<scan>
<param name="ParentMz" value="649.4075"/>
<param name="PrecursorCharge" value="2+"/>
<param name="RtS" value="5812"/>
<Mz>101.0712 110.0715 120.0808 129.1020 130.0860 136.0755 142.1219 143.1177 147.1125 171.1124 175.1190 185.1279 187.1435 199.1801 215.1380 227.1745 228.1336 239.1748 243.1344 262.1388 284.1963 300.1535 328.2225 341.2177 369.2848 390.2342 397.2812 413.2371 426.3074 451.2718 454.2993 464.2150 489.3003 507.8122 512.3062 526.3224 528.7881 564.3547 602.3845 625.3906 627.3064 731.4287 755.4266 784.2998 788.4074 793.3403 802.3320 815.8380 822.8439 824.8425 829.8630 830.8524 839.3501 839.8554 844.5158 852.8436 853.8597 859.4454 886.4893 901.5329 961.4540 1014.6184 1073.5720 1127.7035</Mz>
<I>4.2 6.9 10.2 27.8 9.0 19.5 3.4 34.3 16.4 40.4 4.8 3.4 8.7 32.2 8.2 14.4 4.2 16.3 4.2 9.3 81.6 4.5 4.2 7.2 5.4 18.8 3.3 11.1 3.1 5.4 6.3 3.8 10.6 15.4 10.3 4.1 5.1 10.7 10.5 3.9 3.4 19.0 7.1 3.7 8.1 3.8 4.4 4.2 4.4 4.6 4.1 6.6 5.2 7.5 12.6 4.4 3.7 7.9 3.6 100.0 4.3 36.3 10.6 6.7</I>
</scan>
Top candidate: GLLIGIELVKDK
Posterior probability: 99%
Modified residues: none
Chemical formula: C60H108N14O17
Mass error: -1.0 ppm
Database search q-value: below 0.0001
Measured neutral mass: 1296.800 Da
Peak annotations: y_1-18 (129.10), y_1-17 (130.09), a_2 (143.12), y_1 (147.11), b_2 (171.11), internal LL-28 (199.18), internal IE-28 (215.14), internal LL (227.17), internal IE (243.13), y_2 (262.14), b_3 (284.20), internal GIE (300.15), a_4 (369.28), y_3 (390.23), b_4 (397.28), internal IGIE (413.24), a_5 (426.31), y_8^2 (451.27), b_5 (454.30), y_4 (489.30), y_9^2 (507.81), y_10^2 (564.35), y_5 (602.38), y_6 (731.43), y_7 (844.52), y_8 (901.53), y_9 (1014.62), y_10 (1127.70)

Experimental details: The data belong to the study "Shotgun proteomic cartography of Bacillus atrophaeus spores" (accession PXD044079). The sample was taken from Bacillus atrophaeus ATCC 9372. Sample details: strain: ATCC 9372; material: spores; extract: SDS-PAGE single band, trypsin digest. Peptides were produced with trypsin as the protease. Source instrument: Q Exactive HF.